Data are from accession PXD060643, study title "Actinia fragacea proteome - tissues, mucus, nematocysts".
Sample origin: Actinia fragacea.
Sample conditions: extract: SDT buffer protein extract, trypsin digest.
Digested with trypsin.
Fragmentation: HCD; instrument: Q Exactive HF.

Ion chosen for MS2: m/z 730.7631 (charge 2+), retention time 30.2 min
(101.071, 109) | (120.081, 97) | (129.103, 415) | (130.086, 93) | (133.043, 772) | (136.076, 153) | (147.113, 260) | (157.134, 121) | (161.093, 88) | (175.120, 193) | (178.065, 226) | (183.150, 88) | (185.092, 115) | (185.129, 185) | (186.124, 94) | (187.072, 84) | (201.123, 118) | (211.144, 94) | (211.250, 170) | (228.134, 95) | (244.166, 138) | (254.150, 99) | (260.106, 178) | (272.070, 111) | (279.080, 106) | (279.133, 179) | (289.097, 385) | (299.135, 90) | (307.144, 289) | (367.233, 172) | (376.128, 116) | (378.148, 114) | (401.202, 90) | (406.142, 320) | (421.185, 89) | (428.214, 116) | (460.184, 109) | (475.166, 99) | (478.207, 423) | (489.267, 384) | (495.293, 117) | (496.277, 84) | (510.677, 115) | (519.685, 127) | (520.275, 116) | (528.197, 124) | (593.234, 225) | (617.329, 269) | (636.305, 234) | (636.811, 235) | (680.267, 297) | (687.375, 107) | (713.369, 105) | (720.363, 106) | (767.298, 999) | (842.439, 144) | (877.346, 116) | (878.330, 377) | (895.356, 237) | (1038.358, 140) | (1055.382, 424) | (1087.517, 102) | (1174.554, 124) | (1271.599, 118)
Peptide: C[Pyro-carbamidomethyl]YVC[Carbamidomethyl]QSSDGNC[Carbamidomethyl]K (0.70)
Neutral mass: 1459.512 Da
Peak assignments:
101.071 → Imm-Q
129.103 → y1-H2O
130.086 → y1-NH3
133.043 → Imm-C(cam)
136.076 → Imm-Y
147.113 → y1
260.106 → int(VC[Carbamidomethyl])
279.080 → a2
289.097 → int(C[Carbamidomethyl]Q)
307.144 → y2
376.128 → int(C[Carbamidomethyl]QS)
378.148 → a3
406.142 → b3
421.185 → y3
478.207 → y4
519.685 → y9-NH3^2
528.197 → y9^2
593.234 → y5
680.267 → y6
767.298 → y7
877.346 → y8-H2O
878.330 → y8-NH3
895.356 → y8
1038.358 → y9-NH3
1055.382 → y9